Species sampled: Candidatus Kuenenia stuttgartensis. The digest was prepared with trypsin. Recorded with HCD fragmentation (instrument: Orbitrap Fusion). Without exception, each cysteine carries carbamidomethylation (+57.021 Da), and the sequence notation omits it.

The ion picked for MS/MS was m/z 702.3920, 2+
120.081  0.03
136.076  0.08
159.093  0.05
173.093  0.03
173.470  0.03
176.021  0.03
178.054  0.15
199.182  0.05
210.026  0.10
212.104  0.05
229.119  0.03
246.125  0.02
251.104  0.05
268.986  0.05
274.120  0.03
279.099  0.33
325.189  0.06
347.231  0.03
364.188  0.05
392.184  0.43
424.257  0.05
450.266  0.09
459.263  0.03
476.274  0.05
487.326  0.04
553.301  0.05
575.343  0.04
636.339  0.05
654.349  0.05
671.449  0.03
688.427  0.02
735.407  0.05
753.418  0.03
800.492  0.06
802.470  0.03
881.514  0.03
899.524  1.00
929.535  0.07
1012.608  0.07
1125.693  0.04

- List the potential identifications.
  YDLIPNLVETVK, probability 0.99

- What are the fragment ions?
  899.52 [y8] | 392.18 [b3] | 279.10 [b2] | 450.27 [y8²⁺] | 136.08 [imm Y] | 1012.61 [y9] | 325.19 [internal IPN] | 476.27 [y4] | 251.10 [a2] | 212.10 [internal PN] | 654.35 [internal PNLVET] | 553.30 [internal PNLVE] | 364.19 [a3] | 424.26 [internal PNLV] | 575.34 [y5] | 1125.69 [y10] | 881.51 [y8-H2O] | 802.47 [y7] | 229.12 [internal DL] | 347.23 [y3] | 688.43 [y6]